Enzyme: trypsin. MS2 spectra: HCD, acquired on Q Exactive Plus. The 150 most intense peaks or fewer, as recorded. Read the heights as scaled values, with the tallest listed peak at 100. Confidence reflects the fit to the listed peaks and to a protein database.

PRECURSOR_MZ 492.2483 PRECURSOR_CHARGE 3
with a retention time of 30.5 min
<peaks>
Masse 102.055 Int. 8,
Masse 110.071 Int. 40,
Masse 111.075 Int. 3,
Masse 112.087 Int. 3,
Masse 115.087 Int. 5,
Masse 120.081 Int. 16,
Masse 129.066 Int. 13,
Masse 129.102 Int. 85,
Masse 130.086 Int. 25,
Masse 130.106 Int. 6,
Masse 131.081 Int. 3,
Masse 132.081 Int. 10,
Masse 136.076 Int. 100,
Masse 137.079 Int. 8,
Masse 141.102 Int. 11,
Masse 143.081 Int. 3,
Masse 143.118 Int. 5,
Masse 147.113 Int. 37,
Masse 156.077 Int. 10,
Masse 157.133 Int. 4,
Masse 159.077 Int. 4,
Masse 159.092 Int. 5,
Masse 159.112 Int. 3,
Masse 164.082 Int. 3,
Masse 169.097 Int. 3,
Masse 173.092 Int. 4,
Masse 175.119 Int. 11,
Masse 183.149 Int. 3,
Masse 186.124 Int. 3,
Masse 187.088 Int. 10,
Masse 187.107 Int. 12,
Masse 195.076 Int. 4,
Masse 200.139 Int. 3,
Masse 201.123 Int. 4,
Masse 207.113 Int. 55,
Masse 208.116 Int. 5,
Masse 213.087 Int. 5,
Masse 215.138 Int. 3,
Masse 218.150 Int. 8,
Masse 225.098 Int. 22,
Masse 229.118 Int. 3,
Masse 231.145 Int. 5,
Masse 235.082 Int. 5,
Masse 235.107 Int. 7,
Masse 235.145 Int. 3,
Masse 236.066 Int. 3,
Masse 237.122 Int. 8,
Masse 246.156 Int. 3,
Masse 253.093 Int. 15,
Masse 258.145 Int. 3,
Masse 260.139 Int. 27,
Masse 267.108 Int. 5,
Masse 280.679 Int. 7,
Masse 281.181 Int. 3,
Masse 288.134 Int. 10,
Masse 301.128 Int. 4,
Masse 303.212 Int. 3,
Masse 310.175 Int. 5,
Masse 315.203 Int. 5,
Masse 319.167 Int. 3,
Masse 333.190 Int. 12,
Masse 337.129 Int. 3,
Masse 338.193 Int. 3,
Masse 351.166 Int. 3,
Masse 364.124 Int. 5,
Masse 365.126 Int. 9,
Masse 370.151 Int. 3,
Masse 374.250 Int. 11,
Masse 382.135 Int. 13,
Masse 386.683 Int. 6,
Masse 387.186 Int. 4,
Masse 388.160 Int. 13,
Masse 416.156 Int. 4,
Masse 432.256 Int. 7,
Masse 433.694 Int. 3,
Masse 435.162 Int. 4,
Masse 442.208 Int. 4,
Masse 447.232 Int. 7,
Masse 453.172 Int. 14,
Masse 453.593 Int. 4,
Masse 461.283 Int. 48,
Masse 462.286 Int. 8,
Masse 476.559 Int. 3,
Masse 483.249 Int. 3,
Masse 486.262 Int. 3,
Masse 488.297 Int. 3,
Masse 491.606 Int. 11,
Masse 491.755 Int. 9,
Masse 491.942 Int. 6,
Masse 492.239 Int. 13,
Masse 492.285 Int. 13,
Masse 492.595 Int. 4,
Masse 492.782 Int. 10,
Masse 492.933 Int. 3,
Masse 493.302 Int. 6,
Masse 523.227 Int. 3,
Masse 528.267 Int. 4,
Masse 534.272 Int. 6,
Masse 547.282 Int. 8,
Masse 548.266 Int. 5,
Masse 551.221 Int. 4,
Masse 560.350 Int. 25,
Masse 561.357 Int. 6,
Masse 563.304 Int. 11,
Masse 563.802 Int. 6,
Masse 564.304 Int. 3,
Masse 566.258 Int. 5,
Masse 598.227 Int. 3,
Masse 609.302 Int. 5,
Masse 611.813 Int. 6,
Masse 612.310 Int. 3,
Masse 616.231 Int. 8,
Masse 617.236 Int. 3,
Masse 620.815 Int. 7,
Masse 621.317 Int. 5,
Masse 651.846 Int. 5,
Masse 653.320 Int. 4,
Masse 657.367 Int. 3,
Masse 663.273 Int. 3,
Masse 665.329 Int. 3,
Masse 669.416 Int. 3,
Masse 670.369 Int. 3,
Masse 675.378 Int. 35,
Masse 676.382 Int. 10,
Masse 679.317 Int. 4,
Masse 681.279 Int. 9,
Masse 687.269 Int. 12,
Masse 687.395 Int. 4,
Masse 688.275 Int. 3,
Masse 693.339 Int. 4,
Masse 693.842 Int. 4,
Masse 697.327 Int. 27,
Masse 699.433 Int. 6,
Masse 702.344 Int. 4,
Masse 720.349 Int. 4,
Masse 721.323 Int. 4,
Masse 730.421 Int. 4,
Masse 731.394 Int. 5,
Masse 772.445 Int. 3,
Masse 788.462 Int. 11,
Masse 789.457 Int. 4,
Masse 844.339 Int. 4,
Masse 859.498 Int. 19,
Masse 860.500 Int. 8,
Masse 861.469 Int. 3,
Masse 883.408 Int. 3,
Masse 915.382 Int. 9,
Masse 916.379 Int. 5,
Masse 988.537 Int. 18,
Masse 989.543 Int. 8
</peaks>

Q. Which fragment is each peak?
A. y1+ +K 147.113, y2+ +R 303.212, y3+ +A 374.250, y4+ +S 461.283, y4++ 231.145, y5+ +V 560.350, y5++ 280.679, y6+ +D 675.378, y6++ 338.193, y7+ +I 788.462, y8+ +A 859.498, y9+ +E 988.537, y10++ +H 563.304, y11++ +D 620.815, y12++ +Y 702.344, b2+ +AY 235.107, b5+ +DHE 616.231, b6+ +A 687.269, b8+ +ID 915.382, y1-H2O+ 129.102, y1-NH3+ 130.086, y6-H2O+ 657.367, y9-NH3++ 486.262, y11-H2O++ 611.813, y12-H2O++ 693.339, b5-H2O+ 598.227, a2+ 207.113, internal-SA-CO 131.081, internal-SA 159.077, internal-VS-CO 159.112, internal-VS-H2O 169.097, internal-VS 187.107, internal-ID-CO 201.123, internal-DH-CO 225.098, internal-ID 229.118, internal-DH 253.093, internal-VSA 258.145, internal-HE 267.108, internal-DHE-H2O 364.124, internal-DHE 382.135, internal-YDH 416.156, internal-DHEA 453.172, E immonium 102.055, H immonium 110.071, R-NH3 immonium 112.087, Y immonium 136.076, H immonium M+1 111.075, y1-H2O+ M+1 130.106, Y immonium M+1 137.079, a2+ M+1 208.116, y5++ M+1 281.181, y4+ M+1 462.286, y5+ M+1 561.357, y10++ M+1 563.802, y10++ M+2 564.304, y11-H2O++ M+1 612.310, b5+ M+1 617.236, y11++ M+1 621.317, y6+ M+1 676.382, b6+ M+1 688.275, y12-H2O++ M+1 693.842, y8+ M+1 860.500, b8+ M+1 916.379, y9+ M+1 989.543

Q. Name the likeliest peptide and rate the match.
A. AYDHEAIDVSARK
Confidence: high, 99%

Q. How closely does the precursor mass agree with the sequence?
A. With a calculated m/z of 492.2477, the error comes to +1.3 ppm.

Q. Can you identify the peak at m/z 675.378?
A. mz=675.378; ion=y6+; description=the last 6 residues (DVSARK), charge 1+

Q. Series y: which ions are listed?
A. y1, y2, y3, y4, y5, y6, y7, y8, y9, y10, y11 and y12.